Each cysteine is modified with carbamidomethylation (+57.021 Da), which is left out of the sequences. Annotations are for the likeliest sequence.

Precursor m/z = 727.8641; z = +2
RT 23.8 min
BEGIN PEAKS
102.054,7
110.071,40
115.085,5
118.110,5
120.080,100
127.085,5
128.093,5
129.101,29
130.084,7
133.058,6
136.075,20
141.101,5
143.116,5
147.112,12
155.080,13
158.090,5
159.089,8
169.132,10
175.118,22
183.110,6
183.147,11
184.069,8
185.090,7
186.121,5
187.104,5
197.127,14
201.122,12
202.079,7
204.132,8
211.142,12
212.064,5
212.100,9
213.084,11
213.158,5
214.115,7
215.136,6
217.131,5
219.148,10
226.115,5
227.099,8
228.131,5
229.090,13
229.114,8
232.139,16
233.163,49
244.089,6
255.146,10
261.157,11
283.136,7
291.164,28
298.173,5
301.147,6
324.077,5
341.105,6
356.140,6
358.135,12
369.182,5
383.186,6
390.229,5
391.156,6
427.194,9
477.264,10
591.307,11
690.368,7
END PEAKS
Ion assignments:
102.054 Imm-E
120.080 Imm-F
129.101 y1-H2O+
130.084 y1-NH3+
147.112 y1+
186.121 y2-H2O+
187.104 y2-NH3+
204.132 y2+
233.163 a2+
261.157 b2+
283.136 VNS-H2O internal
291.164 y3+
301.147 VNS internal
358.135 NNE internal
390.229 y4+
391.156 NEF internal
477.264 y5+
591.307 y6+
690.368 y7+
Best candidate: FINNEFVNSVSGK
Confidence in the match: 0.99
Modifications: none
Formula: C65H99N17O21
Calculated mass: 1453.7201 Da
Backbone bonds with an ion: 8 of 12
Peptide ends: one end was not made by the enzyme

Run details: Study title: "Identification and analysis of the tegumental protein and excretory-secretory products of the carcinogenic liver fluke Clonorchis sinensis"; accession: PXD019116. The study covers Rattus norvegicus and Clonorchis sinensis. Proteins were proteolysed with trypsin. Mass spectrometer used: LTQ Orbitrap Elite.